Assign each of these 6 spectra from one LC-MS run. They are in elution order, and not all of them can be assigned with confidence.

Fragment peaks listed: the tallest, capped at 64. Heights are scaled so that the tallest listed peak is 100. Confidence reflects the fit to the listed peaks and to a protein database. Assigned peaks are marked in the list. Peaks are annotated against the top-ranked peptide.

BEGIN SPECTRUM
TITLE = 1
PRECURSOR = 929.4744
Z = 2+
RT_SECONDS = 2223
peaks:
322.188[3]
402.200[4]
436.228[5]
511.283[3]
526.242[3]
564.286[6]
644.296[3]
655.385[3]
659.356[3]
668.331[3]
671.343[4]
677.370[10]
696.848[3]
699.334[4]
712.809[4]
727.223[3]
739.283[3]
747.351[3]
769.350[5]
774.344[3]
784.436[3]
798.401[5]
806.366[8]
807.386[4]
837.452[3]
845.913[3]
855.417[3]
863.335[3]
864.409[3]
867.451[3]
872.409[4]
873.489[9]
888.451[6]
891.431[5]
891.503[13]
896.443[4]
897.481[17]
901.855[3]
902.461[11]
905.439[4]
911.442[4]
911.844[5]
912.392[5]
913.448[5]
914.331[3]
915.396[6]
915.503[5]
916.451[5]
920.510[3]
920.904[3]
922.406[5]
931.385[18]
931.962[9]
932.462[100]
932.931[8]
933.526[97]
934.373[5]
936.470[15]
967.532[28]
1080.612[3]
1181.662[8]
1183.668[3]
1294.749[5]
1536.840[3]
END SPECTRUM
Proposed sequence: none found
Seems to contain ions of: ALHNQITLPGGTGPVQVR/2 at m/z 929.52, with b3 322.188, b4 436.228, b5 564.286, y6 655.385, b6 677.370, b8 891.503, y10 967.532, y11 1080.612, y12 1181.662, y13 1294.749, y15 1536.840

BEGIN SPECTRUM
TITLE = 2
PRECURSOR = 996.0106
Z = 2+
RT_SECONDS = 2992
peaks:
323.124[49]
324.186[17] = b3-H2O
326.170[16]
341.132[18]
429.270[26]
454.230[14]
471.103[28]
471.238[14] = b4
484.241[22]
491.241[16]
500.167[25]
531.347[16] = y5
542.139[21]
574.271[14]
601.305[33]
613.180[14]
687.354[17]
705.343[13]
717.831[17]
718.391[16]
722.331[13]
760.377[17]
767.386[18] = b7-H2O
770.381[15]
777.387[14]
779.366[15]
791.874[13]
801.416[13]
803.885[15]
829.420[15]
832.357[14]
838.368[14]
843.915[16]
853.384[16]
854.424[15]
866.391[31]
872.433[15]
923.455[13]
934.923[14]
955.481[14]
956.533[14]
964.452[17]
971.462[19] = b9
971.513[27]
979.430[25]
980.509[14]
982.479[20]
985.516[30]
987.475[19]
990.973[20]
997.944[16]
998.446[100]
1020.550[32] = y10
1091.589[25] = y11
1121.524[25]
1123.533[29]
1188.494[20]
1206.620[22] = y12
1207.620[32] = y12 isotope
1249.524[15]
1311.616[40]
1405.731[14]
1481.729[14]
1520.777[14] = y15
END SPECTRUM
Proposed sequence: ELVENSLDADSSSISVVVK - 90%

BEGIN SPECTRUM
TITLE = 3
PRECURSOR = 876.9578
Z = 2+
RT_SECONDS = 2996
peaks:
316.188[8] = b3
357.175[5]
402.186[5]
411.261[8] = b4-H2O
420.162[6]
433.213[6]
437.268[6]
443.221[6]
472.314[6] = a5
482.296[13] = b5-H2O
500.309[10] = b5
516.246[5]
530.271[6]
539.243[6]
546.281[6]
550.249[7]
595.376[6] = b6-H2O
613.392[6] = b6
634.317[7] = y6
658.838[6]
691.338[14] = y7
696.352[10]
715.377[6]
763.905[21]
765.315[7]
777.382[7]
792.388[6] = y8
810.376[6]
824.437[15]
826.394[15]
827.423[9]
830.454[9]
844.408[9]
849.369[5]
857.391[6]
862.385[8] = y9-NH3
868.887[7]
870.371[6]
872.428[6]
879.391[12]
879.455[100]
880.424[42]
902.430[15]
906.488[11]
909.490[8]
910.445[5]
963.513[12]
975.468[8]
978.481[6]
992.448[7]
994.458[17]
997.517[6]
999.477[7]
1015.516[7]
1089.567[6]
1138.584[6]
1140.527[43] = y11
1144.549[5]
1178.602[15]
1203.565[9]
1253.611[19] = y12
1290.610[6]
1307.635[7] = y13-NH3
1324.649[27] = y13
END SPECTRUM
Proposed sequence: TLTLALFNSTGNNATSK - 90%

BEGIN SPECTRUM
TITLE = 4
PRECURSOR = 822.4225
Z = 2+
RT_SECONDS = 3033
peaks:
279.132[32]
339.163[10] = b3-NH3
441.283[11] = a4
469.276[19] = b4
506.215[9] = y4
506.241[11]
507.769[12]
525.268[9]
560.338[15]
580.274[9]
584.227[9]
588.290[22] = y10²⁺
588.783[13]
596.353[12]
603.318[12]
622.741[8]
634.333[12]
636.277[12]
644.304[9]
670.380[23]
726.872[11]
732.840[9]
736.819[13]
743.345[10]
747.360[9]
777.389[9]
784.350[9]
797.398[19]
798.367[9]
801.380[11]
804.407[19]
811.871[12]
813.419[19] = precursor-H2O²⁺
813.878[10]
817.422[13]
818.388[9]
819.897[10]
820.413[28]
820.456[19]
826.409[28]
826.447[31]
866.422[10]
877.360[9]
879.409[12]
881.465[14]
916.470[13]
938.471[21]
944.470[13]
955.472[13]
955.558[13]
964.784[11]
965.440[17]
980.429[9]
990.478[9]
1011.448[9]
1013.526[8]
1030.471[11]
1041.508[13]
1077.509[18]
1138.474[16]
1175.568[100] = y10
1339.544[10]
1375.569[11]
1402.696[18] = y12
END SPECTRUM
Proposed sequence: QLNLPPQFSLSDER - 60% / other - 40%

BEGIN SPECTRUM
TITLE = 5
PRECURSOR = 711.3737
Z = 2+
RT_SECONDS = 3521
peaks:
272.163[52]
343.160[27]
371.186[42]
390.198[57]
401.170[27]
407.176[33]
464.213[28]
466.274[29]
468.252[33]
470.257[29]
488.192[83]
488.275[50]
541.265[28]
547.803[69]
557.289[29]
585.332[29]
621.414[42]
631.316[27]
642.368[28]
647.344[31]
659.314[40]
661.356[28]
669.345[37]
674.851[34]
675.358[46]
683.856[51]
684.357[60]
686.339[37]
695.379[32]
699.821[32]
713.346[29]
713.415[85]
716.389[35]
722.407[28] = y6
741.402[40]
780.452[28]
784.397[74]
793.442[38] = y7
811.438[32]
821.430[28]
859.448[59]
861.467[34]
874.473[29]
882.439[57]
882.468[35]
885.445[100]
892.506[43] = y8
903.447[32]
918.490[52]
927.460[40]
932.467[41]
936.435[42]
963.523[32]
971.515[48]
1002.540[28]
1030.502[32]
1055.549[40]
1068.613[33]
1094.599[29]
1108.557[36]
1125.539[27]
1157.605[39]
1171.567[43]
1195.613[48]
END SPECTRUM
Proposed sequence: NLGNMVAALDLYK - 90%

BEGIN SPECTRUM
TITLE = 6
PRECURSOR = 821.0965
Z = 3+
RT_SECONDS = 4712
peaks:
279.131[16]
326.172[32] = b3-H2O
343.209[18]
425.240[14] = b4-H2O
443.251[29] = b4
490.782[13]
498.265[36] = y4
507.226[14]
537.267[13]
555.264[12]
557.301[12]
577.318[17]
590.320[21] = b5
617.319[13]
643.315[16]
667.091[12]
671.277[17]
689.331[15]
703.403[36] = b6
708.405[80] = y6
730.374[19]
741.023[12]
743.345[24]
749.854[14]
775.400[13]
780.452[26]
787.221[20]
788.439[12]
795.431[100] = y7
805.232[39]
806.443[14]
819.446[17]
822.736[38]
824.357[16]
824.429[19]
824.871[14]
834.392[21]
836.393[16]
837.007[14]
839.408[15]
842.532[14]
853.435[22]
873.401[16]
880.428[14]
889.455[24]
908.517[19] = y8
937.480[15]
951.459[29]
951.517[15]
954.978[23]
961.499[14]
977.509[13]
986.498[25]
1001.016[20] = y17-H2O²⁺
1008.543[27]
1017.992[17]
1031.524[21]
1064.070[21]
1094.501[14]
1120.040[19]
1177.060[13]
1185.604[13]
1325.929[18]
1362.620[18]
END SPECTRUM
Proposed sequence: ETLVFLSQC[Carbamidomethyl]FLNTLSPIPEPR - 90%

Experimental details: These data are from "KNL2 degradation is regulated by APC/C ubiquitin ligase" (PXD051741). Sample from Arabidopsis thaliana. GS-tagged KNL2 was affinity-purified on IgG magnetic beads from PSB-D cell extracts, separated by SDS-PAGE, and the gel lanes were sliced and digested in-gel with trypsin. Peptides were run on a C18 nanoLC coupled to a maXis plus UHR-QTOF with DDA and CID. The sample: extract: IgG bead affinity purification, in-gel tryptic digest. The peptides come from proteins digested with trypsin. The experiment used maXis as its mass spectrometer.